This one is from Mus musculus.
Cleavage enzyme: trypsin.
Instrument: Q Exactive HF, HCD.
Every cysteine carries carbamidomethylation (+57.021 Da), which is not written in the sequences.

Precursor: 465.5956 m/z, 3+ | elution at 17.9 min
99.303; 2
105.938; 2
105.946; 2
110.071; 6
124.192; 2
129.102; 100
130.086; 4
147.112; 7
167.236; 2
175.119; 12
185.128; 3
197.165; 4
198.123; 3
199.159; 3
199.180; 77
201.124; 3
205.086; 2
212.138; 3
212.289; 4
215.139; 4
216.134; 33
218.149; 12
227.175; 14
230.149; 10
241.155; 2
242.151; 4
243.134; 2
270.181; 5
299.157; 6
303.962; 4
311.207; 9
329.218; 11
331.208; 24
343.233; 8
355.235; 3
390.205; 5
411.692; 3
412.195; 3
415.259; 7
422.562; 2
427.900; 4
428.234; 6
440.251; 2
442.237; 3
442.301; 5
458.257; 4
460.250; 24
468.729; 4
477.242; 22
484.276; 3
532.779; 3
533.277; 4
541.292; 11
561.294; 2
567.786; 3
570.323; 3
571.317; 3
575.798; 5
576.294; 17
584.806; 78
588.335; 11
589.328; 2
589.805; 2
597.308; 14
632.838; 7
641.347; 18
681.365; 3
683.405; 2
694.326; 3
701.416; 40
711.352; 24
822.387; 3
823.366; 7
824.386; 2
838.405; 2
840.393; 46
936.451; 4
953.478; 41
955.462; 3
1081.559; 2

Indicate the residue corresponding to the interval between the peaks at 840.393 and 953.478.
Gap 113.085: leucine or isoleucine (L/I), residue mass 113.084.

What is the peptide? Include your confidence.
IISKIENHEGVR
Estimated confidence: 0.99

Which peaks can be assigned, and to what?
175.119,y1
331.208,y3
460.250,y4
597.308,y5
299.157,y5²⁺
711.352,y6
840.393,y7
953.478,y8
477.242,y8²⁺
541.292,y9²⁺
584.806,y10²⁺
390.205,y10³⁺
641.347,y11²⁺
427.900,y11³⁺
227.175,b2
442.301,b4
561.294,b10²⁺
442.237,y4-H2O
694.326,y6-NH3
822.387,y7-H2O
823.366,y7-NH3
411.692,y7-H2O²⁺
936.451,y8-NH3
468.729,y8-NH3²⁺
532.779,y9-NH3²⁺
575.798,y10-H2O²⁺
576.294,y10-NH3²⁺
632.838,y11-NH3²⁺
199.180,a2
198.123,internal-SK-H2O
201.124,internal-IS
215.139,internal-IE-CO
216.134,internal-SK
243.134,internal-IE
311.207,internal-ISK-H2O
329.218,internal-ISK
458.257,internal-SKIE
110.071,imm(H)
428.234,y11³⁺ iso1